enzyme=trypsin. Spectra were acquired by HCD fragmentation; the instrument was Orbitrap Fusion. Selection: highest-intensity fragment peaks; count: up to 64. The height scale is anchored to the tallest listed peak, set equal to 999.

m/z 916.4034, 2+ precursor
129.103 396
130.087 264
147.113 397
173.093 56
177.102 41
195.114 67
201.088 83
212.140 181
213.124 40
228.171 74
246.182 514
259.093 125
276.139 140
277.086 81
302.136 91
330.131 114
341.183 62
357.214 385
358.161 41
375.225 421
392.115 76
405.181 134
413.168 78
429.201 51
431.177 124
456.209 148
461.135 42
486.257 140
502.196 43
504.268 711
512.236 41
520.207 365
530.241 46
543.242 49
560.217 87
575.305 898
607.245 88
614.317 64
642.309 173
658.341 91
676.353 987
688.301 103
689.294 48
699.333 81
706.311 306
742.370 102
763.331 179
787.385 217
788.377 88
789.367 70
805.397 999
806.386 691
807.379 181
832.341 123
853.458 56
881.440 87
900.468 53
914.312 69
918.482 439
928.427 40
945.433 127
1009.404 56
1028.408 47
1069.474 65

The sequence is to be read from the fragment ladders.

The precursor sits at m/z 916.4034 with charge 2+, so the neutral mass is 1830.792 Da.

y ions in order from the C-terminus, measured from water plus a proton (19.018):
y1 147.113: +128.095 = K
y2 246.182: +99.069 = V
y3 375.225: +129.043 = E
y4 504.268: +129.043 = E
y5 575.305: +71.037 = A
y6 676.353: +101.048 = T
y7 805.397: +129.044 = E
y8 918.482: +113.085 = L/I
y9 1069.474: +150.992 = C(+47.98)
Going from the last y ion to the whole peptide (MH+): 762.33 = an unread stretch

b ions: N-terminus first, starting mass one proton (1.007):
b2 276.139: +275.132 = maybe F + Q, or K + M(+15.99); order not shown
b3 405.181: +129.042 = E
b4 520.207: +115.026 = D
b5 607.245: +87.038 = S
b6 706.311: +99.066 = V
b7 763.331: +57.020 = G

The steps fix [gap 275.132]EDSVGC(triox)LETAEEVK, where a mass stands for residues that they leave open. L is written for L/I.

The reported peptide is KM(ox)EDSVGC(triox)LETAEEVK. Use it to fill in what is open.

275.132 Da is KM(ox), whose residues add up to 275.130.
Calculated mass 1830.786 Da; observed 1830.792 Da.

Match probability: 0.90
Labelled peaks: {"147.11": "y1+", "246.18": "y2+", "375.23": "y3+", "504.27": "y4+", "575.31": "y5+", "676.35": "y6+", "805.40": "y7+", "918.48": "y8+", "1069.47": "y9+", "276.14": "b2+", "405.18": "b3+", "520.21": "b4+", "607.25": "b5+", "706.31": "b6+", "763.33": "b7+", "129.10": "y1-H2O+", "130.09": "y1-NH3+", "228.17": "y2-H2O+", "357.21": "y3-H2O+", "486.26": "y4-H2O+", "658.34": "y6-H2O+", "787.39": "y7-H2O+", "788.38": "y7-NH3+", "900.47": "y8-H2O+", "212.14": "b2-CH4SO+", "341.18": "b3-CH4SO+", "456.21": "b4-CH4SO+", "502.20": "b4-H2O+", "543.24": "b5-CH4SO+", "642.31": "b6-CH4SO+", "688.30": "b6-H2O+", "699.33": "b7-CH4SO+", "1009.40": "b9-H2O+", "173.09": "int. TA", "201.09": "int. AE", "259.09": "int. EE", "277.09": "int. M(ox)E", "302.14": "int. DSV", "330.13": "int. AEE", "358.16": "int. EEV", "392.12": "int. M(ox)ED", "429.20": "int. AEEV", "431.18": "int. EDSV"}